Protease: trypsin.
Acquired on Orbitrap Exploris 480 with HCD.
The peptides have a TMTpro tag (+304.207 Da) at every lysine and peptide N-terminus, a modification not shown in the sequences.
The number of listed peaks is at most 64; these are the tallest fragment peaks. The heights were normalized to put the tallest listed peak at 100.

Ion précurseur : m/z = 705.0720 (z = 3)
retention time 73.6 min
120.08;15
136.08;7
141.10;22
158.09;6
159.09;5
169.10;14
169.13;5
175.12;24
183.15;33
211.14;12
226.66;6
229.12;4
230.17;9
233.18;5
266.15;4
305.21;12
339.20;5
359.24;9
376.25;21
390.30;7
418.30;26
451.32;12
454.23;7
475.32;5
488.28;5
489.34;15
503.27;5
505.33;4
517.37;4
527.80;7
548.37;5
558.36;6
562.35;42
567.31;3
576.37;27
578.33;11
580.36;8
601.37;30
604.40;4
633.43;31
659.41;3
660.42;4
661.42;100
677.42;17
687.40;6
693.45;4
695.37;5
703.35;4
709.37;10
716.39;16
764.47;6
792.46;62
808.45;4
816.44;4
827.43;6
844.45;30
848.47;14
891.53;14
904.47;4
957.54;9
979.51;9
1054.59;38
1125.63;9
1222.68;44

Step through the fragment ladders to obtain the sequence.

Precursor record: m/z 705.0720 | charge 3+ | neutral mass 2112.194 Da.

y ions read from the C-terminal end; the starting point is water plus a proton (19.018):
y1 175.12: +156.10 = R
y3 359.24: +184.12 = a gap, perhaps A + L/I
y4 488.28: +129.04 = E
y5 601.37: +113.09 = L/I
y6 716.39: +115.02 = D
y7 844.45: +128.06 = Q
y8 957.54: +113.09 = L/I
y9 1054.59: +97.05 = P
y10 1125.63: +71.04 = A
y11 1222.68: +97.05 = P
From the last y ion up to MH+: 890.52 = an unassigned stretch

b-ion ladder, read starting at the N-terminus, from a single proton (1.007):
b1 418.30: +417.29 = L/I with the terminal +304.21
b2 505.33: +87.03 = S
b3 562.35: +57.02 = G
b4 661.42: +99.07 = V
b5 792.46: +131.04 = M
b6 891.53: +99.07 = V

Combined: LSGVMVPAPLQDLE(184.12 Da)R. These steps give only the mass of each gap. Any L could be I.

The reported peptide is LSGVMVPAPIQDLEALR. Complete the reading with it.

AL weighs 184.121, for the gap of 184.12.
Calculated mass 2112.194 Da; observed 2112.194 Da.

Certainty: 99%
Fragment ions:
* 661.42 = b4
* 792.46 = b5
* 1222.68 = y11
* 562.35 = b3
* 1054.59 = y9
* 183.15 = int(PI-CO)
* 633.43 = a4
* 844.45 = y7
* 601.37 = y5
* 418.30 = b1
* 175.12 = y1
* 141.10 = int(PA-CO)
* 716.39 = y6
* 169.10 = int(PA)
* 891.53 = b6
* 305.21 = cleaved tag
* 211.14 = int(PI)
* 1125.63 = y10
* 957.54 = y8
* 359.24 = y3
* 390.30 = a1
* 527.80 = y9++
* 454.23 = int(PIQD)
* 827.43 = y7-NH3
* 764.47 = a5
* 158.09 = y1-NH3
* 339.20 = int(PIQ)
* 488.28 = y4
* 266.15 = int(PAP)
* 229.12 = int(DL)
* 505.33 = b2
* 567.31 = int(PIQDL)